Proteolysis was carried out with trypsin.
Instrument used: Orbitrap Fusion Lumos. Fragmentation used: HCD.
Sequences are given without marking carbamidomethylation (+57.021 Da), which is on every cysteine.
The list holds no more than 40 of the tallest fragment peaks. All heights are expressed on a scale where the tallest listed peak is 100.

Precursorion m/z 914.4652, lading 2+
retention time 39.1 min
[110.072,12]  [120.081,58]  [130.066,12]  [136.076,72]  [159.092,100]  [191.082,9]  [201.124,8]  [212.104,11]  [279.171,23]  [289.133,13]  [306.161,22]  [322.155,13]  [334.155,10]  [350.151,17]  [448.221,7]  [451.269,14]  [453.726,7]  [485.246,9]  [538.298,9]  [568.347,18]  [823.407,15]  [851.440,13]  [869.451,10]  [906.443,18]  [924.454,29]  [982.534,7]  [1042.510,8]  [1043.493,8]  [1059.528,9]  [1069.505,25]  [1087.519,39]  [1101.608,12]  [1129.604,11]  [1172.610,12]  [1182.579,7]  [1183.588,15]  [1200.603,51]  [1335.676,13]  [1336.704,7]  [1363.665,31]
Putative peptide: SLLHSNGNTYLYWFL
Match probability: 90%
Not ruled out: none found
Mods: none
Molecular formula: C88H122N20O23
Error: +9.1 ppm
Bonds covered: 9 of 14
Precursor neutral mass: 1826.916 Da
Specificity: one end was not made by the enzyme
Residues whose order the peaks leave open: S1-L2, L3-H4, N6-N8, F14-L15
Identified fragments:
[110.072,12](imm(H))  [120.081,58](imm(F))  [130.066,12](?)  [136.076,72](imm(Y))  [159.092,100](imm(W))  [191.082,9](?)  [201.124,8](b2)  [212.104,11](?)  [279.171,23](y2)  [289.133,13](?)  [306.161,22](int(WF-28))  [322.155,13](int(YW-28))  [334.155,10](int(WF))  [350.151,17](int(YW))  [448.221,7](?)  [451.269,14](b4)  [453.726,7](b9-18^2)  [485.246,9](?)  [538.298,9](b5)  [568.347,18](?)  [823.407,15](b8)  [851.440,13](?)  [869.451,10](?)  [906.443,18](b9-18)  [924.454,29](b9)  [982.534,7](?)  [1042.510,8](?)  [1043.493,8](?)  [1059.528,9](a10)  [1069.505,25](b10-18)  [1087.519,39](b10)  [1101.608,12](?)  [1129.604,11](?)  [1172.610,12](a11)  [1182.579,7](?)  [1183.588,15](?)  [1200.603,51](b11)  [1335.676,13](a12)  [1336.704,7](?)  [1363.665,31](b12)